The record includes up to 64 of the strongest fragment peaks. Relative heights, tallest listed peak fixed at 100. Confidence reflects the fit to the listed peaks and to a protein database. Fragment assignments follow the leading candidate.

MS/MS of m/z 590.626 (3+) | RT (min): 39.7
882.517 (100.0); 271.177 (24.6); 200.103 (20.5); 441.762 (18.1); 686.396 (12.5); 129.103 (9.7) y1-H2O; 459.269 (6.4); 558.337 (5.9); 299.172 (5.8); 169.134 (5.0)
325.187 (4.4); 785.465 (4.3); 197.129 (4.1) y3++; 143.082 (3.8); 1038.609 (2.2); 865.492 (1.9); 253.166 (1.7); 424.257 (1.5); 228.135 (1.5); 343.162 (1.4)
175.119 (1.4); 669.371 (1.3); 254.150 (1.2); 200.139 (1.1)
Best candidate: EQLHTIHMNGSEVFK (0.60)
Observed mass: 1768.856 Da
Probable second peptide in the scan: AAGVPVQVGGGIR (2+), giving 143.08 = b2 | 175.12 = y1 | 200.10 = b3 | 299.17 = b4 | 459.27 = y5 | 558.34 = y6 | 686.40 = y7 | 785.47 = y8 | 882.52 = y9 | 1038.61 = y11

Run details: The specimen is from Moorella thermoacetica ATCC 39073. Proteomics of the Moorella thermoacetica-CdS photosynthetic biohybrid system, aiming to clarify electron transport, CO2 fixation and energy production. Experimental condition: strain: ATCC 39073. The proteins had been digested by trypsin. Setup: Orbitrap Fusion Lumos, HCD.